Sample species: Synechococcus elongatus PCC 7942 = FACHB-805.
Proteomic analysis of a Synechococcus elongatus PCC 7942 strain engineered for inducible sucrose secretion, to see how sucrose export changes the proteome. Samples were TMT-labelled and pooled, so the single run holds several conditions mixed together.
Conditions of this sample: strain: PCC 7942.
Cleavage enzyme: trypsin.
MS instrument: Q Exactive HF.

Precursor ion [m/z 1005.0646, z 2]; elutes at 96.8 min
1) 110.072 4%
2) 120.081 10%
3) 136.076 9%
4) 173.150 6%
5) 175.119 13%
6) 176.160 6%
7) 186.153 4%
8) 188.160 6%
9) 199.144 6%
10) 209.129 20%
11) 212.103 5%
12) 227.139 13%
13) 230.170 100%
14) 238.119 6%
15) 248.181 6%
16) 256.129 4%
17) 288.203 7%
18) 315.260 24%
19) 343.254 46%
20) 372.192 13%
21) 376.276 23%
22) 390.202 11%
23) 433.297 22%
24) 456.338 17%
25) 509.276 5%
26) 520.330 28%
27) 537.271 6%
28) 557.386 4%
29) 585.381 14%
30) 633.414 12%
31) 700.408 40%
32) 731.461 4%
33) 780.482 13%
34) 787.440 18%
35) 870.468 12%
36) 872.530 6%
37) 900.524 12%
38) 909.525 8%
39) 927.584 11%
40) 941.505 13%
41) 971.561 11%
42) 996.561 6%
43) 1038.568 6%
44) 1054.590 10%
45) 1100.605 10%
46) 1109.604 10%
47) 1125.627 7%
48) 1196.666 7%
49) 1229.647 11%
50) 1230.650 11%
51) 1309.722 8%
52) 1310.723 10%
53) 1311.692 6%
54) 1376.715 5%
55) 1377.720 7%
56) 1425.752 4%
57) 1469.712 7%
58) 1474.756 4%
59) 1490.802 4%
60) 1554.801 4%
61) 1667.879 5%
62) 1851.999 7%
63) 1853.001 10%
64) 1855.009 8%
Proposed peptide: [TMT6plex]-LLEDSLAEEFLSGK[TMT6plex], probability 99%
Formula: C85[13C]8H151N17[15N]2O29 | Monoisotopic mass: 2008.1134 Da | Mass error: +0.6 ppm | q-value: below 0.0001 | Measured neutral mass: 2008.115 Da
Fragment annotation: 120.08 [immonium F]; 230.17 [cleaved tag]; 315.26 [a1]; 343.25 [b1]; 372.19 [EFL-H2O internal]; 376.28 [y1]; 390.20 [EFL internal]; 433.30 [y2]; 456.34 [b2]; 520.33 [y3]; 557.39 [a3]; 585.38 [b3]; 633.41 [y4]; 700.41 [b4]; 780.48 [y5]; 787.44 [b5]; 872.53 [a6]; 900.52 [b6]; 909.53 [y6]; 971.56 [b7]; 1038.57 [y7]; 1100.61 [b8]; 1109.60 [y8]; 1229.65 [b9]; 1230.65 [b9 M+1]; 1309.72 [y10]; 1310.72 [y10 M+1]; 1376.72 [b10]; 1377.72 [b10 M+1]